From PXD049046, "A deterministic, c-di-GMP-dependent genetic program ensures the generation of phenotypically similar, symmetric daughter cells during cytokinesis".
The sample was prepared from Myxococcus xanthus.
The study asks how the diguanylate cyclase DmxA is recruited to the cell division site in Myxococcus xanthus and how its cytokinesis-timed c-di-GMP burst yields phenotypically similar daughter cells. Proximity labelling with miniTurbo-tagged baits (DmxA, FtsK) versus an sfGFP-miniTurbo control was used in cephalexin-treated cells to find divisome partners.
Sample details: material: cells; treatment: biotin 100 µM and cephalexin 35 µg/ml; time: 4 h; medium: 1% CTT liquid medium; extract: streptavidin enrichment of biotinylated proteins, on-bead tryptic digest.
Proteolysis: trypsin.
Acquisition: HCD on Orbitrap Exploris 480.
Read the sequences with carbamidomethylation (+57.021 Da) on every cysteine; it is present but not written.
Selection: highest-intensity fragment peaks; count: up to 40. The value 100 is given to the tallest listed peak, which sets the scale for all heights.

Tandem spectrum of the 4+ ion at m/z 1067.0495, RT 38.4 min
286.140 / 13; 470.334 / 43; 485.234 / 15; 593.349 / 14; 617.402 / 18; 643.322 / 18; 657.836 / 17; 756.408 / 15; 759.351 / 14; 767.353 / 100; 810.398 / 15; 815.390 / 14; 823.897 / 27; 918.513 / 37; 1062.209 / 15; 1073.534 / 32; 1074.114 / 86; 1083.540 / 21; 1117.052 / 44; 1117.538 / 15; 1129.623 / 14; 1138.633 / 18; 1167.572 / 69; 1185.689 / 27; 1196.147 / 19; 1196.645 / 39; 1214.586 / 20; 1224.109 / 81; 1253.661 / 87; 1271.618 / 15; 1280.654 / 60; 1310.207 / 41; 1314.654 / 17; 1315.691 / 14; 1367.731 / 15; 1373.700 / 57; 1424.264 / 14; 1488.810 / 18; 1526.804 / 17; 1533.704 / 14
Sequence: LGDAQGEKGNLMGFDLIDDEPTLPLHTTTPAETAVFPIIK (fairly high)
Modifications: none | Formula: C191H302N46O62S | Calculated mass: 4264.1613 Da | Precursor mass error: +1.8 ppm | Matched intensity: 61% | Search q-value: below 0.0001 | Observed mass: 4264.169 Da | Order taken from the database: L1-D3, A4-Q5, G6-L11, P21-L23, P24-T29, P30-V35, P37-I39
What each peak is:
y4 470.334
y5 617.402
y11 1185.689
y11(2+) 593.349
y17(2+) 918.513
y20(2+) 1074.114
y21(2+) 1138.633
y22(2+) 1196.147
y23(2+) 1253.661
y24(2+) 1310.207
y26(2+) 1424.264
b3 286.140
b5 485.234
b11 1083.540
b12 1214.586
b13 1271.618
b15 1533.704
b15(2+) 767.353
b16(2+) 823.897
b39(3+) 1373.700
y21-18(2+) 1129.623
b16-17(2+) 815.390
y22(2+)+i 1196.645